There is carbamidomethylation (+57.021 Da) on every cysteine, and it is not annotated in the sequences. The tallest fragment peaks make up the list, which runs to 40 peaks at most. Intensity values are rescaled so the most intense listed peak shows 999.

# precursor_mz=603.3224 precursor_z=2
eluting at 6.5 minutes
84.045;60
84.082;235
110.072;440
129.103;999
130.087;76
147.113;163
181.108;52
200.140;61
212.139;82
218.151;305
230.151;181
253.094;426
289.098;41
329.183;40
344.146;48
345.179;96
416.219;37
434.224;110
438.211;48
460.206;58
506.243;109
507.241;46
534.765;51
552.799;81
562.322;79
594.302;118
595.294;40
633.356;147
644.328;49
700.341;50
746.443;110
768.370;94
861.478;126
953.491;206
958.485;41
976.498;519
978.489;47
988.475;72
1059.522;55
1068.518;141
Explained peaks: 147.113 = y1 +K | 218.151 = y2 +A | 434.224 = y4 +SE | 562.322 = y5 +K | 633.356 = y6 +A | 746.443 = y7 +L | 861.478 = y8 +D | 976.498 = y9 +D | 552.799 = y10 2+ +K | 230.151 = b2 +TK | 345.179 = b3 +D | 460.206 = b4 +D | 644.328 = b6 +LA | 1059.522 = b10 | 129.103 = y1-H2O | 130.087 = y1-NH3 | 200.140 = y2-H2O | 329.183 = y3-H2O | 416.219 = y4-H2O | 958.485 = y9-H2O | 212.139 = b2-H2O | 344.146 = internal-DDL | 84.045 = imm(E-H2O) | 84.082 = imm(K-NH3)
Matches:
- TKDDLAKSEAK (99%)
Elemental formula: C50H88N14O20; Error: +0.3 ppm; Cleavages seen: 9 of 10; From protein: Myosin-2 (Myh2, G3UW82); Position in protein: 866-876; Organism: Mus musculus; Measured neutral mass: 1204.630 Da; Residues whose order the peaks leave open: S8-E9
Further peaks fit a co-eluting peptide: HDGKYVCQAK [z=2] - 253.094 = b2 | 438.211 = b4 | 506.243 = y4 | 700.341 = b6 | 768.370 = y6 | 953.491 = y8 | 1068.518 = y9

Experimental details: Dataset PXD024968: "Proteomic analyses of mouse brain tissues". The origin of the sample is Mus musculus. Protein cleavage by trypsin. Instrument = Q Exactive HF; fragmentation = HCD.